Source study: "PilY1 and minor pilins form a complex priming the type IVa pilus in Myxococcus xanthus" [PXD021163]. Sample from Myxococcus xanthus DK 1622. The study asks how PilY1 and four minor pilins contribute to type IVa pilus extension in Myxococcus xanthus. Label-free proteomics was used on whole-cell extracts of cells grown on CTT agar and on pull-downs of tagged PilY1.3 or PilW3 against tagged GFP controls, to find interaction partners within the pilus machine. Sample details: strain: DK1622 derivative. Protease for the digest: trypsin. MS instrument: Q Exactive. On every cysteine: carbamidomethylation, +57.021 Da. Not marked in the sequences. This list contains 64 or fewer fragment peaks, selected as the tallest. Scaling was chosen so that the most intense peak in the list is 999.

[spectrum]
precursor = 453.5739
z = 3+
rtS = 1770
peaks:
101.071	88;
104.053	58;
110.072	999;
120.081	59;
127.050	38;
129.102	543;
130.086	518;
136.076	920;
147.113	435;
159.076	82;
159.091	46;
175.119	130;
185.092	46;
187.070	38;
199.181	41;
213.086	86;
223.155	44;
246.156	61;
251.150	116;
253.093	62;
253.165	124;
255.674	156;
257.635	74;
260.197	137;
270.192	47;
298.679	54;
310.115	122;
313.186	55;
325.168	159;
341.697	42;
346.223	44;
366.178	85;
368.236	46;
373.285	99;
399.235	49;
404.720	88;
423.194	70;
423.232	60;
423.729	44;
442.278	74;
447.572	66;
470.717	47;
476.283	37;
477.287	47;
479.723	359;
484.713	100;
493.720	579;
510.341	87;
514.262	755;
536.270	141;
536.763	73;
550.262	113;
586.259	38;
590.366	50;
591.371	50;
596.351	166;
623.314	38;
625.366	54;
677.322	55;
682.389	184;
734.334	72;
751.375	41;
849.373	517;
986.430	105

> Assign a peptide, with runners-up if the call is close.
1. LREDYGDHLLK, probability 99%

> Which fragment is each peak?
110.072 is immonium H, 129.102 is y1-H2O, 130.086 is y1-NH3, 136.076 is immonium Y, 147.113 is y1, 223.155 is HL-CO internal, 251.150 is HL internal, 253.093 is DH internal, 253.165 is b2-NH3, 255.674 is y4(2+), 257.635 is b4(2+), 260.197 is y2, 270.192 is b2, 310.115 is GDH internal, 313.186 is y5(2+), 341.697 is y6(2+), 366.178 is DHL internal, 373.285 is y3, 399.235 is b3, 423.232 is y7(2+), 447.572 is p-H2O(3+), 484.713 is b8-H2O(2+), 493.720 is b8(2+), 510.341 is y4, 514.262 is b4, 550.262 is b9(2+), 623.314 is y10(2+), 625.366 is y5, 677.322 is b5, 682.389 is y6, 849.373 is b7, 986.430 is b8

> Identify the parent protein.
Medium-chain fatty acid--CoA ligase (alkK, Q1CYM5), residues 529 to 539.

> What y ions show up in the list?
y1, y2, y3, y4, y5, y6, y7 and y10.

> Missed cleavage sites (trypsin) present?
After R2; 1 in total.